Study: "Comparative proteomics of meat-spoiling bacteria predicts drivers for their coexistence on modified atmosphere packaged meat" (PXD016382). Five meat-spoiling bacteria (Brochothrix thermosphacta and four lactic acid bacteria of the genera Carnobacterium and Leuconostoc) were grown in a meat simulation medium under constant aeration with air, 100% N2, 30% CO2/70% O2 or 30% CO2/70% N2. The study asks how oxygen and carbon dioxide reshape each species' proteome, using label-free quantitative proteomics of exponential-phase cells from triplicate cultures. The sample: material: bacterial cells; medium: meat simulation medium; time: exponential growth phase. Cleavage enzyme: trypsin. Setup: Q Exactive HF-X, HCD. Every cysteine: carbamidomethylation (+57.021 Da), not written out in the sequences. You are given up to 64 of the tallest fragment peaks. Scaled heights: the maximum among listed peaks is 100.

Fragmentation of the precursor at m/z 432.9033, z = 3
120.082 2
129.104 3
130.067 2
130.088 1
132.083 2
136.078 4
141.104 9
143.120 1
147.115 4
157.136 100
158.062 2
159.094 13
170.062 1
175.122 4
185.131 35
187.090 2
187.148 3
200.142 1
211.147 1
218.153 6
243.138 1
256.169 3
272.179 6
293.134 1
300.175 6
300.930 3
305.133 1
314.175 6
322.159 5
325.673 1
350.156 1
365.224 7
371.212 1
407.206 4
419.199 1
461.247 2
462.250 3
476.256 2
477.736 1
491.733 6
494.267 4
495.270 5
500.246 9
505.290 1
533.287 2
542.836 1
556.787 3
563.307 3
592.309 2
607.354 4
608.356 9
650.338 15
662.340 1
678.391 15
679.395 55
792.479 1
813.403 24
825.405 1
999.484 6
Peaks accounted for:
ion	m/z
y1	175.122
y4	563.307
y5	650.338
y5++	325.673
y6	813.403
y6++	407.206
y7	999.484
y7++	500.246
y8++	556.787
y9++	592.309
b2	185.131
y7-NH3++	491.733
a2	157.136
int(LW-CO)	272.179
int(LW)	300.175
int(WY-CO)	322.159
int(WY)	350.156
int(ALW)	371.212
immonium Y	136.078
immonium W	159.094
Interpretation: LALWYSEMKR [99%]
Modified residues: none
Molecular formula: C60H93N15O15S
Monoisotopic mass: 1295.6696 Da
Precursor mass error: +14.2 ppm
Share of listed intensity explained: 59%
Cleavages seen: 7 of 9